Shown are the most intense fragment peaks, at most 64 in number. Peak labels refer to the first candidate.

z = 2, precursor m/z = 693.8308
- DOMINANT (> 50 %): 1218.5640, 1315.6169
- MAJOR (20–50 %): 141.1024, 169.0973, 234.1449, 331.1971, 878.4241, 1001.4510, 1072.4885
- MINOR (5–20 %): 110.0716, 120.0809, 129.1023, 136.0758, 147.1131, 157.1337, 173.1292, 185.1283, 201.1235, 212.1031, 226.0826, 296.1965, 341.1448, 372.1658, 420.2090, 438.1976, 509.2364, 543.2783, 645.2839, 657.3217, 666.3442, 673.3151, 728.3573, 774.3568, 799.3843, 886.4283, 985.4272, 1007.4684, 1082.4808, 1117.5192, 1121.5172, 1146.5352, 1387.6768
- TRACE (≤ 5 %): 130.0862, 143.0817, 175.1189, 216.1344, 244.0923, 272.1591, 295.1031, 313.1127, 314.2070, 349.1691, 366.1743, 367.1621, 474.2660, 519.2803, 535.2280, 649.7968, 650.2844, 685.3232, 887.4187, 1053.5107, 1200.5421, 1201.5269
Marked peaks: 120.0809 is Imm-F, 129.1023 is y1-H2O, 130.0862 is y1-NH3, 141.1024 is a2, 147.1131 is y1, 169.0973 is b2, 212.1031 is int PN, 216.1344 is y2-H2O, 226.0826 is int NE-H2O, 234.1449 is y2, 244.0923 is int NE, 341.1448 is int PNE, 349.1691 is y3, 420.2090 is y4, 438.1976 is int PPNE, 509.2364 is b5, 519.2803 is y5, 645.2839 is int PDFVAD, 649.7968 is y12-NH3++, 666.3442 is y6, 685.3232 is precursor-NH3++, 878.4241 is y8, 1007.4684 is y9, 1121.5172 is y10, 1201.5269 is y11-NH3, 1218.5640 is y11, 1315.6169 is y12
Possible peptides: {"APPNEPDFVADSK": 0.99}
Modified residues: none
Bonds covered: 11 of 12
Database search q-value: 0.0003
Source protein: Mannosyltransferase (SMACR_01154, A0A8S8ZM24)
Location: 537-549
Taxon: Sordaria macrospora
Measured neutral mass: 1385.647 Da
Residues whose order the peaks leave open: P6-D7

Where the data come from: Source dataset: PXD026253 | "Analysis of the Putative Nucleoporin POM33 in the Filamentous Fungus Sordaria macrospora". Source organism: Sordaria macrospora. Proteins were subjected to digestion with trypsin. Data acquired on Q Exactive HF. The peak lists were processed by MaxQuant, which moves fragments of known charge to their 1+ m/z.